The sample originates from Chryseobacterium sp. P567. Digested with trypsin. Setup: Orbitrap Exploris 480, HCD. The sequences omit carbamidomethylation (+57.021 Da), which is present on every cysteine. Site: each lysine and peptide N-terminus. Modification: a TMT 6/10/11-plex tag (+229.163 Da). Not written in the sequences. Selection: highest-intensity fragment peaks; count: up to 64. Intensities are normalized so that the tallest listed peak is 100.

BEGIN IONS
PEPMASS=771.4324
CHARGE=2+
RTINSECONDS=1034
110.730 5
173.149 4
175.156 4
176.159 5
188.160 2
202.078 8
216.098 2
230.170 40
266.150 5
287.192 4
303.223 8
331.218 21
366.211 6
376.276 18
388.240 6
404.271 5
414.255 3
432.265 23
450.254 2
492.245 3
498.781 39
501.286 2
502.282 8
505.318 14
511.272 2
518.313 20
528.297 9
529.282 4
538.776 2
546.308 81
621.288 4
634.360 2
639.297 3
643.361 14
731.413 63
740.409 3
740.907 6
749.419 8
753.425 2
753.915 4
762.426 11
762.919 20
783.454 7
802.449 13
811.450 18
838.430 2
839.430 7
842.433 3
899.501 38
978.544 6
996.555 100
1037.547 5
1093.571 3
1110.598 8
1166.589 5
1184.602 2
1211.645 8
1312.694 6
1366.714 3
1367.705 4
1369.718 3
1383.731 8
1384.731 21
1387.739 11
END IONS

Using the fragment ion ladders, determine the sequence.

Converting the precursor at m/z 771.4324 (2+) to neutral mass gives 1540.850 Da.

We read the y series from the C-terminus, starting from water plus a proton (19.018):
y1 376.276: +357.258 = K(+229.16)
y2 505.318: +129.042 = E
y3 634.360: +129.042 = E
y4 731.413: +97.053 = P
y5 802.449: +71.036 = A
y6 899.501: +97.052 = P
y7 996.555: +97.054 = P
y8 1110.598: +114.043 = N
y9 1211.645: +101.047 = T
Taking the last y ion from MH+ leaves 330.21 = T with the terminal +229.16

b series, N-terminal end first, starting from the mass of a proton (1.007):
b1 331.218: +330.211 = T with the terminal +229.16
b2 432.265: +101.047 = T
b3 546.308: +114.043 = N
b4 643.361: +97.053 = P
b5 740.409: +97.048 = P
b6 811.450: +71.041 = A
b8 1037.547: +226.097 = a gap, perhaps E + P
b9 1166.589: +129.042 = E
Delta (MH+ - H2O - last b): 357.26 = K(+229.16)

For the matched peptide, TTNPPAPEEK, the calculated mass is 1540.850 Da.

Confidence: high, 99%
Identified fragments: 376.276 [y(1)], 505.318 [y(2)], 634.360 [y(3)], 731.413 [y(4)], 802.449 [y(5)], 899.501 [y(6)], 450.254 [y(6)^2], 996.555 [y(7)], 498.781 [y(7)^2], 1110.598 [y(8)], 1211.645 [y(9)], 331.218 [b(1)], 432.265 [b(2)], 546.308 [b(3)], 643.361 [b(4)], 740.409 [b(5)], 811.450 [b(6)], 1037.547 [b(8)], 1166.589 [b(9)], 978.544 [y(7)-18], 1093.571 [y(8)-17], 414.255 [b(2)-18], 528.297 [b(3)-18], 529.282 [b(3)-17], 303.223 [a(1)], 404.271 [a(2)], 518.313 [a(3)], 783.454 [a(6)], 762.426 [precursor-18^2], 762.919 [precursor-17^2], 216.098 [TN internal], 266.150 [PPA internal], 492.245 [PPAPE internal], 621.288 [PPAPEE internal], 230.170 [cleaved tag]